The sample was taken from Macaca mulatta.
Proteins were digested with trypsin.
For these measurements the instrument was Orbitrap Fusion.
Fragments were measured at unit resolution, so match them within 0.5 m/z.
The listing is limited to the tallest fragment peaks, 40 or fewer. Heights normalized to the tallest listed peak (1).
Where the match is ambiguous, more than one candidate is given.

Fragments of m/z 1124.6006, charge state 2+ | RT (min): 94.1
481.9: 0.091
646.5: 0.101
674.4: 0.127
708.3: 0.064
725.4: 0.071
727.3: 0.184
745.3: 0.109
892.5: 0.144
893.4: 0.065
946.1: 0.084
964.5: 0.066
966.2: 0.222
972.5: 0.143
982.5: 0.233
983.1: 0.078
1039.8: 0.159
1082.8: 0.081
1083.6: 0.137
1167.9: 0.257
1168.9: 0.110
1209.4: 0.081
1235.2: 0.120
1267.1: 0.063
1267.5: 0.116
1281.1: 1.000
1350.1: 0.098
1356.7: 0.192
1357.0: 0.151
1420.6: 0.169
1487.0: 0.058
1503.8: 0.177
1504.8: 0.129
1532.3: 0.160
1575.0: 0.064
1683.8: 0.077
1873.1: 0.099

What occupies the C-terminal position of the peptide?
K (lysine).

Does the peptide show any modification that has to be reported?
Yes. Reportable: a TMTpro tag on the N-terminus, carbamidomethylation on C12 and a TMTpro tag on K14.

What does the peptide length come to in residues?
14 residues in total.

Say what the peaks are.
725.4 y3 +C(+57.02)NK(+304.21), 982.5 y5 +QE, 1209.4 y7 +QV, 1356.7 y8 +F, 1503.8 y9 +F, 1575.0 y10 +A, 1873.1 y13 +GLQ, 674.4 b4, 745.3 b5 +A, 892.5 b6 +F, 1039.8 b7 +F, 1167.9 b8 +Q, 1683.8 b12, 708.3 y3-NH3, 964.5 y5-H2O, 727.3 b5-H2O, 646.5 a4, 893.4 b6 isotope, 1168.9 b8 isotope, 1504.8 y9 isotope

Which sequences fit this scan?
(+304.21)-AGLQAFFQVQEC(+57.02)NK(+304.21)
ID confidence: 0.99

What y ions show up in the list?
y3, y5, y7, y8, y9, y10 and y13.